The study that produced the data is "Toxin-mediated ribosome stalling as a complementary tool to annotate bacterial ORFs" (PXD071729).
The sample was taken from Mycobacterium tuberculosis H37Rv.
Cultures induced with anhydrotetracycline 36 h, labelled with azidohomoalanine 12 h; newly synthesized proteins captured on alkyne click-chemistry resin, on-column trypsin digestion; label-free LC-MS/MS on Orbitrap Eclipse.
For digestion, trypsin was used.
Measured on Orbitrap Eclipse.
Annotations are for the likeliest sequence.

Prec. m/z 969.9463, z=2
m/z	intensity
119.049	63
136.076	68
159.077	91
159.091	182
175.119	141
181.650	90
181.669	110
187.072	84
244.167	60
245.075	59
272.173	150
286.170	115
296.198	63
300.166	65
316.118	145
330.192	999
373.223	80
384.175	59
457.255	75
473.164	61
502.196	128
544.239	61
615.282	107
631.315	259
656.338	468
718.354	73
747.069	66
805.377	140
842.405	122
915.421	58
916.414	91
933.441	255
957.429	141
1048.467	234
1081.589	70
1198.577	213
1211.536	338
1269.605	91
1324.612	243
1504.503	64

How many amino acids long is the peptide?
The peptide is 18 residues long.

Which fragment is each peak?
1211.536 [y12], 631.315 [y7], 933.441 [y10], 1324.612 [y13], 1048.467 [y11], 159.091 [imm(W)], 316.118 [b3], 175.119 [y1], 805.377 [y9], 502.196 [b4], 615.282 [b5], 916.414 [y10-NH3], 159.077 [a2], 187.072 [b2], 718.354 [y8], 136.076 [imm(Y)], 544.239 [internal DEWL], 245.075 [internal DE], 915.421 [y10-H2O]

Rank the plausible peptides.
ADEWLLYDQSSPSASGGR (confident, 99%)
Looks chimeric with: IVTALATAGAIDADGPETPR (2+), giving 272.173 [y2], 373.223 [y3], 656.338 [y6], 842.405 [y8], 957.429 [y9], 1198.577 [y12], 1269.605 [y13]